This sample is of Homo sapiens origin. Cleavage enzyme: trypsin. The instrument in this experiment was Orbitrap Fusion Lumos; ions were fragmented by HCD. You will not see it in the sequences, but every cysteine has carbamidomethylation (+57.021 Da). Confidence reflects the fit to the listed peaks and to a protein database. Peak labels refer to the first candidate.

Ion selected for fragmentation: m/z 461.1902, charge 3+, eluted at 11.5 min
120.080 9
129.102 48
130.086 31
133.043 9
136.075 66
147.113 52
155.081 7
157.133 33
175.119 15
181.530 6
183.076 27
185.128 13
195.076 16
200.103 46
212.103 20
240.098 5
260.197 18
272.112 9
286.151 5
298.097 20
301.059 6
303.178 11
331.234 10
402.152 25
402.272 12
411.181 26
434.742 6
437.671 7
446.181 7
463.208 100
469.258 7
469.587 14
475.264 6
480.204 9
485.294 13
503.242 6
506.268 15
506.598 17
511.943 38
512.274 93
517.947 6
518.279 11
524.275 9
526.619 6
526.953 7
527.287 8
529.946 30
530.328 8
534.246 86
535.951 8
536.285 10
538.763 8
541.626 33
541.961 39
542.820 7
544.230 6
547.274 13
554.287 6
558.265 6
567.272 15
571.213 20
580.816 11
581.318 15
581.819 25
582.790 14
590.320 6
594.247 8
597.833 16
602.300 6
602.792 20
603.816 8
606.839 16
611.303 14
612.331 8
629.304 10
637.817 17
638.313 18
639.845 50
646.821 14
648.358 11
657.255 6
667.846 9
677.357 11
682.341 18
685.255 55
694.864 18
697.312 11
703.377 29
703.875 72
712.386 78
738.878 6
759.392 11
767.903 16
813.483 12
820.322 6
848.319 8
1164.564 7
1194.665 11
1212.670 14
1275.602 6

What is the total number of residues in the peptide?
10 residues in total.

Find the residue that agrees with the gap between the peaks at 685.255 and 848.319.
Observed 163.064, residue mass 163.063, matched to tyrosine (Y).

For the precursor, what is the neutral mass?
Applying (m/z − 1.00728) × 3 yields 1380.549 Da.

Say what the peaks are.
133.043: a1; 136.075: imm(Y); 175.119: y1; 286.151: y2-NH3; 298.097: b2; 303.178: y2; 411.181: b3; 446.181: y3-NH3; 463.208: y3; 534.246: y4; 571.213: b4; 685.255: b5; 697.312: y5; 820.322: a6; 848.319: b6

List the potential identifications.
CHLCNYACQR
Conf.: 0.99
Next best: none close

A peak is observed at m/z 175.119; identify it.
m/z 175.119 is due to y1, that is, the last residue (R), charge 1+.